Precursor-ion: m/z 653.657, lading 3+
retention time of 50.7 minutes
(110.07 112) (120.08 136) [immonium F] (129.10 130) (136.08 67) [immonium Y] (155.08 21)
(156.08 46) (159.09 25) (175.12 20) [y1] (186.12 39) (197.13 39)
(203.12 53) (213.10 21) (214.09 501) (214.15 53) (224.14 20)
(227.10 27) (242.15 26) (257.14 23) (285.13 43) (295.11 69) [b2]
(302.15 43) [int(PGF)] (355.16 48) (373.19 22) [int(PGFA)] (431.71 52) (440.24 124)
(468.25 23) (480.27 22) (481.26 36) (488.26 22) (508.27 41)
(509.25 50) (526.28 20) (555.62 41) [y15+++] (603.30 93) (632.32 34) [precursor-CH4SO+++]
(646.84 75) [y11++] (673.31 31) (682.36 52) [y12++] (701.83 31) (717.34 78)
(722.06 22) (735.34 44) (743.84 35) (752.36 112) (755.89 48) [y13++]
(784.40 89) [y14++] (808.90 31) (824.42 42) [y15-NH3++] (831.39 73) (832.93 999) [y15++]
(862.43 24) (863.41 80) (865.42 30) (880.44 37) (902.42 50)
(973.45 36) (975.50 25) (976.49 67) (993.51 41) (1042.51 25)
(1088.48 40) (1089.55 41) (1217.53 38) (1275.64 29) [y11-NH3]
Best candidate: FM[Oxidation]PGFAPLTSRGSQQYR, probability 0.90
Mods: oxidation on M2
Elemental formula: C87H131N25O25S
Theoretical neutral mass: 1957.9469 Da
Explained intensity: 40%
Bonds covered: 6 of 16
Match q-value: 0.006
Order not shown by the fragments: F1-M2, P7-Y16
Likely interfering peptide: QLFHPEQLITGKEDAANNYARGH, 4+, precursor 653.08. Ions: 156.08: y1; 213.10: y2; 242.15: b2; 440.24: y4; 526.28: b4; 603.30: y5; 717.34: y6; 831.39: y7; 880.44: b7; 902.42: y8; 993.51: b8; 1088.48: y10; 1217.53: y11

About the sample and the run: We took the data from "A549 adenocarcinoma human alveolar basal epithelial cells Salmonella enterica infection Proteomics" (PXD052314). Species in the dataset: Escherichia coli and Homo sapiens. The sample: strain: A549; material: cells. Enzyme field: none; sample not digested. Instrument and fragmentation method: Orbitrap Exploris 480, HCD.